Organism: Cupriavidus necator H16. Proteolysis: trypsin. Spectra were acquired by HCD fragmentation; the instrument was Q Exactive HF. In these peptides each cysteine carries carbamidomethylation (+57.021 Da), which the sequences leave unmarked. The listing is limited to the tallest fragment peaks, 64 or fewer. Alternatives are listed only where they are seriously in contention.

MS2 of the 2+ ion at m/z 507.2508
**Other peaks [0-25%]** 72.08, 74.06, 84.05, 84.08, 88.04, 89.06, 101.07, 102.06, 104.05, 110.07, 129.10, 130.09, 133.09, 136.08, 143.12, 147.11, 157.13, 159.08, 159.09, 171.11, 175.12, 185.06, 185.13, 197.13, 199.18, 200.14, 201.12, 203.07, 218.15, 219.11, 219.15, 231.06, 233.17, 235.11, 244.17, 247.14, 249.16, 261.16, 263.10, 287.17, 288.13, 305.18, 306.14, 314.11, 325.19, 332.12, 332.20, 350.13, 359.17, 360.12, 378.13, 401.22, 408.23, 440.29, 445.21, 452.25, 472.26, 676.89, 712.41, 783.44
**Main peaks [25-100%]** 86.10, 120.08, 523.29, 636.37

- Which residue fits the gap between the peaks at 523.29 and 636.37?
  Spacing 113.08 -> leucine or isoleucine (L/I), residue mass 113.08.

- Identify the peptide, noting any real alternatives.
  DDFLAFSAK
Confidence: 99%
Other contenders: none in contention

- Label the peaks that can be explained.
  immonium K-17 (84.08), immonium L/I (86.10), a1 (88.04), immonium F (120.08), y1-18 (129.10), y1-17 (130.09), y1 (147.11), int. LA-28 (157.13), int. SA (159.08), int. LA (185.13), y2-18 (200.14), y2-17 (201.12), a2 (203.07), y2 (218.15), int. AF (219.11), b2 (231.06), int. FL-28 (233.17), int. FS (235.11), int. FL (261.16), int. DF (263.10), y3-18 (287.17), int. AFS-18 (288.13), y3 (305.18), int. AFS (306.14), int. FLA (332.20), a3 (350.13), b3-18 (360.12), b3 (378.13), y4 (452.25), y5 (523.29), y6 (636.37), y7 (783.44)

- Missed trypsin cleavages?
  None.

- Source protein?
  Elongation factor Ts (tsf, Q0KA17), residues 87 to 95.